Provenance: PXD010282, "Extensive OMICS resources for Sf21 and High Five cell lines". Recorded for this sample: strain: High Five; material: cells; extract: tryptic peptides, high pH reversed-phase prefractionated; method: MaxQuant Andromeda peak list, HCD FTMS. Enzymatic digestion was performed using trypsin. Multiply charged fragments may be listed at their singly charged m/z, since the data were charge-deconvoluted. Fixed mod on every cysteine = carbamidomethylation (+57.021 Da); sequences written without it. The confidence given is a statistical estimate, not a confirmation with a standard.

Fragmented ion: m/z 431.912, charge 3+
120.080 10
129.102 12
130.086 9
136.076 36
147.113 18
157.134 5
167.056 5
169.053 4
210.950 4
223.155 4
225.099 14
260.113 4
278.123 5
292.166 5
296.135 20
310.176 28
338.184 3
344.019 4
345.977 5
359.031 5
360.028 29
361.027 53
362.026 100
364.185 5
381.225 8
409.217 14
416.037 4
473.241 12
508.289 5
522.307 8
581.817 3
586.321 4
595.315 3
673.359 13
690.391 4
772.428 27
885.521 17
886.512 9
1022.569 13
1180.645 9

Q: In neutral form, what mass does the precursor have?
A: 1292.714 Da, which is the difference m/z − 1.00728 multiplied by 3.

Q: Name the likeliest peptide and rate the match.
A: LASHLVSLYYK
Confidence in the match: 0.99

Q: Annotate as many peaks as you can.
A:
Y immonium	136.076
y2	310.176
y6	772.428
int ASH	296.135
y1	147.113
y7	885.521
int SH	225.099
b4	409.217
y5	673.359
y8	1022.569
y3	473.241
y1-H2O	129.102
y1-NH3	130.086
y10	1180.645
b5	522.307
a4	381.225
int ASH-H2O	278.123
y2-H2O	292.166
int SLY	364.185
a2	157.134
b7-H2O	690.391
y4	586.321
int SHL	338.184
y10-H2O^2+	581.817

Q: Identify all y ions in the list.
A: y1, y2, y3, y4, y5, y6, y7, y8 and y10.

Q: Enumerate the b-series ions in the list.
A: b4 and b5.

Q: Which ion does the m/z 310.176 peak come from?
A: It is y2 at m/z 310.176: the last 2 residues (YK), charge 1+.

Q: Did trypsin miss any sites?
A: It has none.